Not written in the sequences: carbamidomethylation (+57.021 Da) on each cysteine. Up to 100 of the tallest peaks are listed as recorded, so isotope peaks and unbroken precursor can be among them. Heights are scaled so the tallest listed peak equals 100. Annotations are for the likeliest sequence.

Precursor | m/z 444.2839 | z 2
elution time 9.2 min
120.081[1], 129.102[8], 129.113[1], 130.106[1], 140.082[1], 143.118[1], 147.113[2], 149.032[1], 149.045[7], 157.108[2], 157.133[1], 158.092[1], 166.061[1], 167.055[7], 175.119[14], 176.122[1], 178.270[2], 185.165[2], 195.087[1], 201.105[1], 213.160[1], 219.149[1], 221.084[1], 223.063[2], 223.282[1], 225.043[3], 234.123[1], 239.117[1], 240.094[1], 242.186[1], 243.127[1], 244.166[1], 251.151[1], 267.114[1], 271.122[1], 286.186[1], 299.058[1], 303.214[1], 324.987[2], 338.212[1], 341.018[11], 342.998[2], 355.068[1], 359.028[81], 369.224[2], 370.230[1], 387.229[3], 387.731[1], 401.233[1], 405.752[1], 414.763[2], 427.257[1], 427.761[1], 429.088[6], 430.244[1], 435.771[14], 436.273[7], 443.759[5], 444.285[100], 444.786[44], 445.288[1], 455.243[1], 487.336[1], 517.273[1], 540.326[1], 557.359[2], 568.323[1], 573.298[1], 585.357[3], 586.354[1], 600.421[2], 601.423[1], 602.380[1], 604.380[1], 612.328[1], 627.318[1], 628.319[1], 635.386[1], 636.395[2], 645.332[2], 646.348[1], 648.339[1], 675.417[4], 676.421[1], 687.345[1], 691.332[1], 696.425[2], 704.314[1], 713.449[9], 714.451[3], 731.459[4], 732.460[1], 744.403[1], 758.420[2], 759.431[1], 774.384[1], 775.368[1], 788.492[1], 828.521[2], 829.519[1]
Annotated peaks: 129.113 is a1, 157.108 is y1-H2O, 158.092 is y1-NH3, 175.119 is y1, 176.122 is y1 M+1, 271.122 is b2-NH3, 286.186 is y2-NH3, 303.214 is y2, 401.233 is b3, 435.771 is prec-NH3++, 436.273 is prec-NH3++ M+1, 444.285 is prec++, 444.786 is prec++ M+1, 445.288 is prec++ M+2, 455.243 is b4-NH3, 487.336 is y4, 557.359 is a5, 568.323 is b5-NH3, 585.357 is b5, 600.421 is y5, 601.423 is y5 M+1, 696.425 is b6-NH3, 713.449 is b6, 714.451 is b6 M+1, 731.459 is y6, 732.460 is y6 M+1
Best hit: RMLAIKR
Confidence: secure, 99%
Elemental formula: C38H74N14O8S
Matched intensity: 52%
Backbone bonds with an ion: 5 of 6
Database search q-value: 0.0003
From protein: Large ribosomal subunit protein eL42 (Rpl36a, P83882)
Species: Mus musculus
Observed mass: 886.553 Da
Residues whose order the peaks leave open: A4-I5

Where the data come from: Organism(s): Mus musculus. Sample conditions: material: testis; time: 4 weeks postnatal; extract: 80S ribosome (monosome) proteins. Peptides were produced with trypsin as the protease. Fragment spectra were generated by HCD and measured on Orbitrap Fusion Lumos.